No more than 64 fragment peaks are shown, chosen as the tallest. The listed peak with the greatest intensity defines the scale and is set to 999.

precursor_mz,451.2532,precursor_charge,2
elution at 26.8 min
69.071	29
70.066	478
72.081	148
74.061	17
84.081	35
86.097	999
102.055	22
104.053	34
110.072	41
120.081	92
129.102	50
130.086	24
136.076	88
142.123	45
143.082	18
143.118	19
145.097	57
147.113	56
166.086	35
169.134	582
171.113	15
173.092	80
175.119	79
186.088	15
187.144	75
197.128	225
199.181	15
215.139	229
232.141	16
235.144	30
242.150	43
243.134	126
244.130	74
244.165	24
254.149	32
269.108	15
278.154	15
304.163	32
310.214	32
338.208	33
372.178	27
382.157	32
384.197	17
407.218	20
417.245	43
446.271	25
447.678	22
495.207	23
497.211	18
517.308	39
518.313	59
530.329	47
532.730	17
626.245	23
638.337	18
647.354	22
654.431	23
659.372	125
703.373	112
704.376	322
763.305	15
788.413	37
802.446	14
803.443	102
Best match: LEEILER, probability 0.99
Mods: none
Calculated monoisotopic mass: 900.4916 Da
Precursor mass error: +0.2 ppm
Share of listed intensity explained: 33%
Backbone bonds with an ion: 6 of 6
Protein: Uncharacterized protein (PSYICH_LOCUS7615, A0A9P0CVT3)
Observed mass: 900.492 Da
Order not fixed by the main ion series: none
Annotated peaks:
86.097	Imm-L/I
102.055	Imm-E
175.119	y1+
215.139	a2+
243.134	b2+
304.163	y2+
372.178	b3+
417.245	y3+
530.329	y4+
659.372	y5+
788.413	y6+

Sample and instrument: Derived from Psylliodes chrysocephalus. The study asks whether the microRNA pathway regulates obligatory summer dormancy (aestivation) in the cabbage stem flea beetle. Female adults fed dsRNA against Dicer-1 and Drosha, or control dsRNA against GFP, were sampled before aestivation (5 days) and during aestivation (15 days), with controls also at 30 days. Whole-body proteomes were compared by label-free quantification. Recorded for this sample: material: whole body, adult females (pool of 4). Enzyme: trypsin. Spectra were recorded on Q Exactive using HCD fragmentation.